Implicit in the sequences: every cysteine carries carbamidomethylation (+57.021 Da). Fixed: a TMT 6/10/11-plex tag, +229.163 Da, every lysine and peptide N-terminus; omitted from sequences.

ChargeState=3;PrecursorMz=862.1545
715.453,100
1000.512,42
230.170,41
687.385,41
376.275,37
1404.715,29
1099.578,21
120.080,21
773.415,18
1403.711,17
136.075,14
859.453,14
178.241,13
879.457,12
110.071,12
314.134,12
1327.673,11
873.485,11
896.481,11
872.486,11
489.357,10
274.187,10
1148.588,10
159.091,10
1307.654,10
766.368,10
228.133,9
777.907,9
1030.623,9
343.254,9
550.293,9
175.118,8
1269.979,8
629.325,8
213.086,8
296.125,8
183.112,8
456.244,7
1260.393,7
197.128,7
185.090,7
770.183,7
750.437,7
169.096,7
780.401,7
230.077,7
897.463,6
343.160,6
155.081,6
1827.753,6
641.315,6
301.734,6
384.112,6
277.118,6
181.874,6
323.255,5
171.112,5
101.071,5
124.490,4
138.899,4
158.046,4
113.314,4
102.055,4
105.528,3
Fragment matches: 376.275 -> y1, 489.357 -> y2, 715.453 -> y4, 1030.623 -> y7, 343.254 -> b1, 687.385 -> b5, 1000.512 -> b8, 1099.578 -> b9, 1327.673 -> b11, 296.125 -> int PTD-18, 314.134 -> int PTD, 343.160 -> int LDN, 456.244 -> int LDNL, 641.315 -> int PTDVLD, 102.055 -> imm E, 230.170 -> whole tag
What it could be:
#1 LEGSAPTDVLDNLTTIPELK	90%
Mods: only the fixed ones | Chemical formula: C109[13C]8H196N24[15N]2O38 | Monoisotopic mass: 2583.4413 Da | Precursor mass error: +0.1 ppm | Matched intensity: 46% | Backbone bonds with an ion: 9 of 19 | Observed mass: 2583.442 Da | Order taken from the database: E2-A5, P6-D8, L10-D11, N12-L13, T14-I16, P17-E18

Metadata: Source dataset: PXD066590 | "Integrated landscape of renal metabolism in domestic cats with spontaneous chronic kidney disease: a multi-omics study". This sample is of Felis catus origin. Sample conditions: material: kidney cortex. enzyme=trypsin. The instrument used was Orbitrap Fusion Lumos.